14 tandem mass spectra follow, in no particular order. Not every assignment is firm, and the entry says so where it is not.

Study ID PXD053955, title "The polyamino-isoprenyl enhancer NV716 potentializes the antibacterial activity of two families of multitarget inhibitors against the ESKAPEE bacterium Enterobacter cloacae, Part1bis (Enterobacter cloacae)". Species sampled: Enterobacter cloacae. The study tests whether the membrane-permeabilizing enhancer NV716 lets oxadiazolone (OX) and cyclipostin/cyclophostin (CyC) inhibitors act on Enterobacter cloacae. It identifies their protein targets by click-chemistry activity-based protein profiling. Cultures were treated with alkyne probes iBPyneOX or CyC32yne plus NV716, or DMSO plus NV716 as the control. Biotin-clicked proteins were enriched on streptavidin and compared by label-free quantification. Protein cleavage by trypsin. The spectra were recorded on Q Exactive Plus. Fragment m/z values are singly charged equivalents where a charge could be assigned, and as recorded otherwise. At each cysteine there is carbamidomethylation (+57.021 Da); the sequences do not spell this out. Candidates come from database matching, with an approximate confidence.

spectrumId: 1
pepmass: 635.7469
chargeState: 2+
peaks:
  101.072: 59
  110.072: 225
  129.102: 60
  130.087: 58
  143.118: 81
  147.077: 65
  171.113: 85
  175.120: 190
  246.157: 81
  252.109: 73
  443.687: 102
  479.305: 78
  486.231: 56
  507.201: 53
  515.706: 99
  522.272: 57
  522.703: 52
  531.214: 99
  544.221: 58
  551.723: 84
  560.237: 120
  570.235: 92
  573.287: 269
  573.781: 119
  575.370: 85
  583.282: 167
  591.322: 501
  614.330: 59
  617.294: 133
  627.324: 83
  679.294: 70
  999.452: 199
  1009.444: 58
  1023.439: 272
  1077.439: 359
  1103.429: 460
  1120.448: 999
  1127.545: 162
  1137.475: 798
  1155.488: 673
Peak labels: no assignments
Likeliest peptide: none found

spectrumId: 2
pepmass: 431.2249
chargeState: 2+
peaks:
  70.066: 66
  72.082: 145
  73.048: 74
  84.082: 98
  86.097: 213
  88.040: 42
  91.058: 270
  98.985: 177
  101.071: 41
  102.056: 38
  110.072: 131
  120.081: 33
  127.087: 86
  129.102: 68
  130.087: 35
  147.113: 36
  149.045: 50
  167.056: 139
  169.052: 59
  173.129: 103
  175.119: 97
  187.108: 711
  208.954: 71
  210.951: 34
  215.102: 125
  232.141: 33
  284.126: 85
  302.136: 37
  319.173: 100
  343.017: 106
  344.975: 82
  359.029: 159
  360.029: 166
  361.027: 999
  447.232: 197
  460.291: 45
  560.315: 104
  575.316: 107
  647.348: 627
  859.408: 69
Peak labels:
* 175.12 = y1 +R
* 319.17 = y3 +GS
* 447.23 = y4 +Q
* 560.32 = y5 +L
* 647.35 = y6 +S
* 215.10 = b2 +DV
* 302.14 = b3 +S
* 284.13 = b3-H2O
* 88.04 = a1
* 187.11 = a2
* 72.08 = immonium V
* 86.10 = immonium L/I
* 101.07 = immonium Q
Likeliest peptide: DVSLQGSR
How sure: probable, 85%
Alternatives: something else (outside chance, 15%)
Molecular formula: C34H60N12O14
Calculated mass: 860.4352 Da
Error: +0.1 ppm
Matched intensity: 43%
Bonds covered: 5 of 7

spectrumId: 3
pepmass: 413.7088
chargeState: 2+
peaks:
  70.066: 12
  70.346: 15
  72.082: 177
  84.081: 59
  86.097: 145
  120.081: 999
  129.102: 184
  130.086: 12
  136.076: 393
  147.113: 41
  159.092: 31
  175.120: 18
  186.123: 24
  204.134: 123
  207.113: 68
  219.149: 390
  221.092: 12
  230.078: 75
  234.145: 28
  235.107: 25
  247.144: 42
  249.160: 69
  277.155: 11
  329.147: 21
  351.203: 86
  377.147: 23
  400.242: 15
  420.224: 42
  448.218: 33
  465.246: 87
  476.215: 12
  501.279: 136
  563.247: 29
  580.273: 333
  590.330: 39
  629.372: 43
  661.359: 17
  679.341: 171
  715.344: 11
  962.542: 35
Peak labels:
* 147.11 = y1 +K
* 204.13 = y2 +G
* 351.20 = y3 +F
* 465.25 = y4 +N
* 580.27 = y5 +D
* 679.34 = y6 +V
* 247.14 = b2 +FV
* 476.22 = b4 +DN
* 129.10 = y1-H2O
* 130.09 = y1-NH3
* 186.12 = y2-H2O
* 448.22 = y4-NH3
* 563.25 = y5-NH3
* 219.15 = a2
* 230.08 = internal DN
* 329.15 = internal VDN
* 377.15 = internal DNF
* 72.08 = immonium V
* 84.08 = immonium K-NH3
* 120.08 = immonium F
Likeliest peptide: FVDNFGK
How sure: secure, 98%
Alternatives: none
Molecular formula: C39H55N9O11
Calculated mass: 825.4021 Da
Error: +1.1 ppm
Matched intensity: 71%
Bonds covered: 6 of 6

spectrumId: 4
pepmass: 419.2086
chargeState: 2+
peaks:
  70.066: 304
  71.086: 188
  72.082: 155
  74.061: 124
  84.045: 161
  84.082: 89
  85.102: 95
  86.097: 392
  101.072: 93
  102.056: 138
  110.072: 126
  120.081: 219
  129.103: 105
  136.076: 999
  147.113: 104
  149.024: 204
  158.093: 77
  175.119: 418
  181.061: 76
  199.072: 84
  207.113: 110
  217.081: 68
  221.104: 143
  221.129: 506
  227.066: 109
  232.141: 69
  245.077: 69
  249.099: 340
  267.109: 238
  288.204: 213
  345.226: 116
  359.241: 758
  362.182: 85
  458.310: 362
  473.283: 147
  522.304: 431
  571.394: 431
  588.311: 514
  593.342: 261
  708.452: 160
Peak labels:
* 175.12 = y1 +R
* 288.20 = y2 +I
* 359.24 = y3 +A
* 522.30 = y4 +Y
* 593.34 = y5 +A
* 245.08 = b2 +ED
* 158.09 = y1-NH3
* 227.07 = b2-H2O
* 102.06 = a1
* 217.08 = a2
* 84.05 = immonium E-H2O
* 86.10 = immonium L/I
* 136.08 = immonium Y
Likeliest peptide: EDAYAIR
How sure: probable, 90%
Alternatives: none
Molecular formula: C36H56N10O13
Calculated mass: 836.4028 Da
Error: -0.2 ppm
Matched intensity: 44%
Bonds covered: 5 of 6

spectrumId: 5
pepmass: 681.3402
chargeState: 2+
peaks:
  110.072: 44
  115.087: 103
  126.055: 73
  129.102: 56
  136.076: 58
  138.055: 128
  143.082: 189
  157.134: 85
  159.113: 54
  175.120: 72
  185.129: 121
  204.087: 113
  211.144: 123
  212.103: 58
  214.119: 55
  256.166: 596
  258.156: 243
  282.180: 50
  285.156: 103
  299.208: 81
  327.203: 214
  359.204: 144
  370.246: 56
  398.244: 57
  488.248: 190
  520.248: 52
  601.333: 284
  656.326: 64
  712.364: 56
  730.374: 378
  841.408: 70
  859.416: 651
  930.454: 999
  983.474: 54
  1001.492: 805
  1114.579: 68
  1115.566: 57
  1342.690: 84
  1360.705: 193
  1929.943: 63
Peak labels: no assignments
Likeliest peptide: none found

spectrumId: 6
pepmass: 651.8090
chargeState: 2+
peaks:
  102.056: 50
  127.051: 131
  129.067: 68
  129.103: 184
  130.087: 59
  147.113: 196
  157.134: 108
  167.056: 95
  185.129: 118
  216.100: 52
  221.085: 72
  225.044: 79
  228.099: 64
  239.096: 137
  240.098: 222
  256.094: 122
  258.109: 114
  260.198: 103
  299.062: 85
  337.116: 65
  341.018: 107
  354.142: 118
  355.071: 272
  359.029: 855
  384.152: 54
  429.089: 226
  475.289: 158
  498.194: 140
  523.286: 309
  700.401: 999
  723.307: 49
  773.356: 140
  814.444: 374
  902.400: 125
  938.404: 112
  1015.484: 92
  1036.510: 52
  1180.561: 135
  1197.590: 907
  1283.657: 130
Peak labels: no assignments
Likeliest peptide: unassigned

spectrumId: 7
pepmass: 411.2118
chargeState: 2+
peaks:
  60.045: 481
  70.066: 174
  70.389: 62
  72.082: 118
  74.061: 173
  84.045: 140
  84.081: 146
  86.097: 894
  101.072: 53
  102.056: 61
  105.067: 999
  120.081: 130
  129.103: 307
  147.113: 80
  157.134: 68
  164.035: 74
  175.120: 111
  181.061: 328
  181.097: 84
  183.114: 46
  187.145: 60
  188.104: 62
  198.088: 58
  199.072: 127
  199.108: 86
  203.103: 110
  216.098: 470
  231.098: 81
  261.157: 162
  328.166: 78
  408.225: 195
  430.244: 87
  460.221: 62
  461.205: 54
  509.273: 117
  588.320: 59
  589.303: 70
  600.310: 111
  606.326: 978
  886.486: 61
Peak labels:
* 147.11 = y1 +K
* 261.16 = y2 +N
* 408.23 = y3 +F
* 509.27 = y4 +T
* 606.33 = y5 +P
* 216.10 = b2 +SQ
* 129.10 = y1-H2O
* 588.32 = y5-H2O
* 589.30 = y5-NH3
* 198.09 = b2-H2O
* 199.07 = b2-NH3
* 60.05 = a1
* 188.10 = a2
* 181.10 = internal PT-H2O
* 199.11 = internal PT
* 460.22 = internal PTFN
* 70.07 = immonium P
* 74.06 = immonium T
* 84.05 = immonium Q-NH3
* 84.08 = immonium K-NH3
* 101.07 = immonium Q
* 120.08 = immonium F
Likeliest peptide: SQPTFNK
How sure: probable, 95%
Alternatives: none
Molecular formula: C36H56N10O12
Calculated mass: 820.4079 Da
Error: +1.4 ppm
Matched intensity: 55%
Bonds covered: 5 of 6

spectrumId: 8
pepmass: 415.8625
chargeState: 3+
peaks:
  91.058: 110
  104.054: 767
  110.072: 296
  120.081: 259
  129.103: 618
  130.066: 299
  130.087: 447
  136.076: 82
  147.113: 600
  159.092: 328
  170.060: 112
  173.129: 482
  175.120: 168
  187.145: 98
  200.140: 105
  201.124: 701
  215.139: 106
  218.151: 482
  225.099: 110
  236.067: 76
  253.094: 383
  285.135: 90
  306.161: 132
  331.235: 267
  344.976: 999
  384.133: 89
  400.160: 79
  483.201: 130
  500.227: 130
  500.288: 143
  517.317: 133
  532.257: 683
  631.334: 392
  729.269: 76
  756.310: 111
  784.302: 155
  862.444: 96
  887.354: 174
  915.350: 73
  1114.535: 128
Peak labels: no assignments
Likeliest peptide: none found

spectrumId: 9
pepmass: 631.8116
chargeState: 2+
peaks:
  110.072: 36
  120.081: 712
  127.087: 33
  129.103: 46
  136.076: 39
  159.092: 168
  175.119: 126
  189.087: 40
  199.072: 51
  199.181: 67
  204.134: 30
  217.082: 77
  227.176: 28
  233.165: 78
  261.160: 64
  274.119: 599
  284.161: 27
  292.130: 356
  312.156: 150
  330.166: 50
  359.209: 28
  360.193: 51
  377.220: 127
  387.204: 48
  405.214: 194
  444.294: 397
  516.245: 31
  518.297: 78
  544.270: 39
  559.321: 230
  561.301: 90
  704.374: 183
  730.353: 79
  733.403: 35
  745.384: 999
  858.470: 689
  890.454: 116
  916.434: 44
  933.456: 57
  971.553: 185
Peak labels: no assignments
Likeliest peptide: no reliable match

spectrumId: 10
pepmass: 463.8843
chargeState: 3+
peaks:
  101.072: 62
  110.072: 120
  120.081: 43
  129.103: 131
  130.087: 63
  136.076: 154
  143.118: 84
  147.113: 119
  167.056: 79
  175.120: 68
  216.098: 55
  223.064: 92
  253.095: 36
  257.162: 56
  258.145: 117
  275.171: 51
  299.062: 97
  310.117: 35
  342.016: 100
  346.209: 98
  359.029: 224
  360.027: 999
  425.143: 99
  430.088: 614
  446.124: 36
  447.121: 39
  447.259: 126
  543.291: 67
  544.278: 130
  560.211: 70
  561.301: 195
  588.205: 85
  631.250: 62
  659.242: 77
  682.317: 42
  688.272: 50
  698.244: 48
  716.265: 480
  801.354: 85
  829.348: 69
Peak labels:
* 147.11 = y1 +K
* 275.17 = y2 +Q
* 346.21 = y3 +A
* 447.26 = y4 +T
* 561.30 = y5 +N
* 425.14 = b4
* 588.21 = b5 +Y
* 659.24 = b6 +A
* 716.27 = b7 +G
* 829.35 = b8 +L
* 129.10 = y1-H2O
* 130.09 = y1-NH3
* 257.16 = y2-H2O
* 258.15 = y2-NH3
* 543.29 = y5-H2O
* 544.28 = y5-NH3
* 560.21 = a5
* 631.25 = a6
* 688.27 = a7
* 801.35 = a8
* 310.12 = internal GDH
* 101.07 = immonium Q
* 110.07 = immonium H
* 136.08 = immonium Y
Likeliest peptide: DGDHYAGLNTAQK
How sure: secure, 99%
Alternatives: none
Molecular formula: C58H88N18O22
Calculated mass: 1388.6321 Da
Error: -0.7 ppm
Matched intensity: 49%
Bonds covered: 9 of 12

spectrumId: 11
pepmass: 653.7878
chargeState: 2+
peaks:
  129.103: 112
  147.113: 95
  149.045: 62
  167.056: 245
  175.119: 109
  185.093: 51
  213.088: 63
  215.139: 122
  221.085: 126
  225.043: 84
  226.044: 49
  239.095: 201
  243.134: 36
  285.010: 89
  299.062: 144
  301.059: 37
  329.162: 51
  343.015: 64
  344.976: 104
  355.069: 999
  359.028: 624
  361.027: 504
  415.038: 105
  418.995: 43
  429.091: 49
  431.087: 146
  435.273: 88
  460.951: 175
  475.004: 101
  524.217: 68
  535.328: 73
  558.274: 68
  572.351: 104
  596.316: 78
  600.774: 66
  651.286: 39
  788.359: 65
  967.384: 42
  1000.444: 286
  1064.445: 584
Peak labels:
* 175.12 = y1 +R
* 651.29 = y5
* 967.38 = y8 +DNS
* 1064.45 = y9 +P
* 243.13 = b2 +LE
* 788.36 = y7-CH4SO
* 1000.44 = y9-CH4SO
* 524.22 = y9-NH3++
* 215.14 = a2
Likeliest peptide: LEPDNSSQNM(ox)R
How sure: probable, 90%
Alternatives: none
Molecular formula: C50H83N17O22S
Calculated mass: 1305.5619 Da
Error: -0.7 ppm
Matched intensity: 22%
Bonds covered: 4 of 10

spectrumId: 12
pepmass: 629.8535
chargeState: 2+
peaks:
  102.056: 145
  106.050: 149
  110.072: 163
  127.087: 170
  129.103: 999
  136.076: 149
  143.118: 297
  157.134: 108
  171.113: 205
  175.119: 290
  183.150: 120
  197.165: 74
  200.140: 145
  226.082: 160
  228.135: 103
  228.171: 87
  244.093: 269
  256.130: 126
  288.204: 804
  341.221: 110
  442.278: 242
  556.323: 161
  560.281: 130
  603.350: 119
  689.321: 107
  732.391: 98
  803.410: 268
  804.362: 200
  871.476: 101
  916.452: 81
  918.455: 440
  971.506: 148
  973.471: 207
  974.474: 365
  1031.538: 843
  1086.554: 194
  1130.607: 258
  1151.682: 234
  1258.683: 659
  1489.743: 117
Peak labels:
* 175.12 = y1 +R
* 288.20 = y2 +L
* 603.35 = y5 +SLD
* 732.39 = y6 +E
* 918.46 = y8 +DA
* 1031.54 = y9 +I
* 1130.61 = y10 +V
* 228.17 = b2 +KV
* 971.51 = b9
* 102.06 = immonium E
Likeliest peptide: KVIDAESLDLR
How sure: secure, 99%
Alternatives: none
Molecular formula: C54H95N15O19
Calculated mass: 1257.6929 Da
Error: -0.3 ppm
Matched intensity: 34%
Bonds covered: 7 of 10

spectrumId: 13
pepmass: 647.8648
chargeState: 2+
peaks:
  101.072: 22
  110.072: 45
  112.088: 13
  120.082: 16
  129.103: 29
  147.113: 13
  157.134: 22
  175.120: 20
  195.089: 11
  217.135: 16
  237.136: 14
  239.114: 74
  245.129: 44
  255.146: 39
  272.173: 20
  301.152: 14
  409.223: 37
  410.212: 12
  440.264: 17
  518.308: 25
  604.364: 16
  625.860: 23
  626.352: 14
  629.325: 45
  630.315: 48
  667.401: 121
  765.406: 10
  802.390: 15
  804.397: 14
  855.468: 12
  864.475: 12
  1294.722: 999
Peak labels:
* 175.12 = y1 +R
* 272.17 = y2 +P
* 440.26 = y4 +PA
* 667.40 = y6 +AR
* 301.15 = b3 +TAQ
* 855.47 = b8
* 255.15 = y2-NH3
* 765.41 = y7-NH3
* 864.48 = y8-NH3
* 1294.72 = parent
* 101.07 = immonium Q
* 112.09 = immonium R-NH3
Likeliest peptide: TAQIVDARPAPR
How sure: probable, 90%
Alternatives: none
Molecular formula: C55H95N19O17
Calculated mass: 1293.7153 Da
Error: -0.2 ppm
Matched intensity: 71%
Bonds covered: 5 of 11

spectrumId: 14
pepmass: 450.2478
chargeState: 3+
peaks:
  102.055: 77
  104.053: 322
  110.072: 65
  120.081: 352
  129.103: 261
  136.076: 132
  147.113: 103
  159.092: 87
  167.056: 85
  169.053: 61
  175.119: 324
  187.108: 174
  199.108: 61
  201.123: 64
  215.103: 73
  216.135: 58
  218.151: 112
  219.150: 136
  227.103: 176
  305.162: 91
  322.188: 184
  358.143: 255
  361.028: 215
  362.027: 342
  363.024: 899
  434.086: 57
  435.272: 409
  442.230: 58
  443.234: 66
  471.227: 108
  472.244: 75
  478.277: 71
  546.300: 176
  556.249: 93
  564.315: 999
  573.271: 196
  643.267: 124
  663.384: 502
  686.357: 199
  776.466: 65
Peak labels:
* 175.12 = y1 +R
* 322.19 = y2 +F
* 435.27 = y3 +L
* 564.32 = y4 +E
* 663.38 = y5 +V
* 776.47 = y6 +L
* 216.14 = b2 +SK
* 442.23 = b4 +PE
* 573.27 = b5 +M
* 686.36 = b6 +L
* 305.16 = y2-NH3
* 546.30 = y4-H2O
* 199.11 = b2-NH3
* 556.25 = b5-NH3
* 227.10 = internal PE
* 358.14 = internal PEM
* 471.23 = internal PEML
* 102.06 = immonium E
* 104.05 = immonium M
* 120.08 = immonium F
Likeliest peptide: SKPEMLVELFR
How sure: secure, 99%
Alternatives: none
Molecular formula: C61H101N15O17S
Calculated mass: 1347.7221 Da
Error: -0.4 ppm
Matched intensity: 59%
Bonds covered: 8 of 10